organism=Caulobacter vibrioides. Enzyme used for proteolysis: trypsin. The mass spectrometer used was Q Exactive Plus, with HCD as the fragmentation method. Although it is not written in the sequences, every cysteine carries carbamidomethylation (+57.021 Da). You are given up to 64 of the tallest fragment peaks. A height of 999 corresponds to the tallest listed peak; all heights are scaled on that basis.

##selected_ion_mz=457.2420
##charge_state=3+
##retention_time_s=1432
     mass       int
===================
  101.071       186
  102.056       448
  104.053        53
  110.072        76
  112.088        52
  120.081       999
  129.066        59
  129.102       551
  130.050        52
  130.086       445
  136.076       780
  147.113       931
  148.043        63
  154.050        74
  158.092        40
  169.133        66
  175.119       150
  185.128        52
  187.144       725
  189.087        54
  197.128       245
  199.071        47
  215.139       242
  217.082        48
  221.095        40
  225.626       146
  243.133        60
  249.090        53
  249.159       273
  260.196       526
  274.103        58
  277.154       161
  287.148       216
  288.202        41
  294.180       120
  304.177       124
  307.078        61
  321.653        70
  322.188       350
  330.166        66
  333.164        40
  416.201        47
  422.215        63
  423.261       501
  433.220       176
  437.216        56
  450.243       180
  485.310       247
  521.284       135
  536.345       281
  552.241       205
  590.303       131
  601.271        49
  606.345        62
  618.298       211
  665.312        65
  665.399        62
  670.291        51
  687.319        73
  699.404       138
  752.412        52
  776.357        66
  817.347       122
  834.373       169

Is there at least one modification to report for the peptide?
No, nothing to report.

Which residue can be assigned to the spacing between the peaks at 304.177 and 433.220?
The match is glutamate (E): gap 129.043, residue mass 129.043.

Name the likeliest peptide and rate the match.
1. FREQGSEIYLK (99%)

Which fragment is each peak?
120.08 -> F immonium | 147.11 -> y1 | 136.08 -> Y immonium | 129.10 -> y1-H2O | 260.20 -> y2 | 423.26 -> y3 | 102.06 -> E immonium | 130.09 -> y1-NH3 | 536.35 -> y4 | 249.16 -> internal IY-CO | 215.14 -> internal EI-CO | 287.15 -> b2-NH3 | 618.30 -> b5 | 101.07 -> Q immonium | 433.22 -> b3 | 834.37 -> b7 | 277.15 -> internal IY | 590.30 -> a5 | 304.18 -> b2 | 817.35 -> b7-NH3 | 687.32 -> b6-H2O | 330.17 -> internal SEI | 243.13 -> internal EI | 274.10 -> internal GSE | 189.09 -> internal SE-CO | 752.41 -> y6 | 112.09 -> R-NH3 immonium | 601.27 -> b5-NH3 | 217.08 -> internal SE | 199.07 -> internal SE-H2O

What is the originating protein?
Phosphomethylpyrimidine synthase (thiC, B8GX84), residues 600 to 610.

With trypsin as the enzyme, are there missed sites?
No cut occurred after R2, so the count is 1.

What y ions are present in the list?
y1, y2, y3, y4 and y6.